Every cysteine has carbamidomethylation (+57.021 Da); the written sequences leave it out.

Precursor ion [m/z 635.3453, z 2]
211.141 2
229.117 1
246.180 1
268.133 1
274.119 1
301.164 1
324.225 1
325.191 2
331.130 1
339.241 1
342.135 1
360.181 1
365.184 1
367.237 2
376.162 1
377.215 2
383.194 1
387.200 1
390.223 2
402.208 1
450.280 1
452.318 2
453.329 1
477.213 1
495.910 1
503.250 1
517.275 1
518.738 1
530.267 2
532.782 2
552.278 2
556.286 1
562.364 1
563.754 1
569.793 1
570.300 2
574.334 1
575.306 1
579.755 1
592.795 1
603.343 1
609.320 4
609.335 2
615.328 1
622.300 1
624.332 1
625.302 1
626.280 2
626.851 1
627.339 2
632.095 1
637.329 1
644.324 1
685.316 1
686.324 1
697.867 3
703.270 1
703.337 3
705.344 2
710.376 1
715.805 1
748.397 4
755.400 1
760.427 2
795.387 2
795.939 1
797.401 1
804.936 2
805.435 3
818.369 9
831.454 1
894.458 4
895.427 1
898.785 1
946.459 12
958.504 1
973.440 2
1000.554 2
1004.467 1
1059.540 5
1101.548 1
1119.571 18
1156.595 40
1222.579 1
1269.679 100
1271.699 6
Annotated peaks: 517.28 = y4; 703.34 = y6; 818.37 = y7; 946.46 = y8; 1059.54 = y9; 530.27 = y9++; 1156.60 = y10; 211.14 = b2; 324.23 = b3; 452.32 = b4; 377.22 = b7++; 685.32 = y6-H2O; 686.32 = y6-NH3; 569.79 = y10-H2O++; 1269.68 = p; 339.24 = int PIK; 570.30 = y10-H2O++ isotope
Likeliest peptide: IPIKDGENIDR [98%]
Elemental formula: C54H92N16O19
Theoretical neutral mass: 1268.6725 Da
Error: +2.8 ppm
From protein: Small ribosomal subunit protein bS21 (rpsU, A5FIL0)
Location: 4-14
Precursor neutral mass: 1268.676 Da
Residues the ladder does not order: G6-E7, N8-R11

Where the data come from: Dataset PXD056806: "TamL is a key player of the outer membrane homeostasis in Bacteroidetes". Species sampled: Flavobacterium johnsoniae. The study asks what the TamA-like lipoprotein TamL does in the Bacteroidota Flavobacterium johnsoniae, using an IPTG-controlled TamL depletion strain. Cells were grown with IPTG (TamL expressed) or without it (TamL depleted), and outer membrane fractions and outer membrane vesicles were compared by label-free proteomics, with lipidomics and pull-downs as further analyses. Enzyme used for proteolysis: trypsin. Acquisition was done on timsTOF Pro.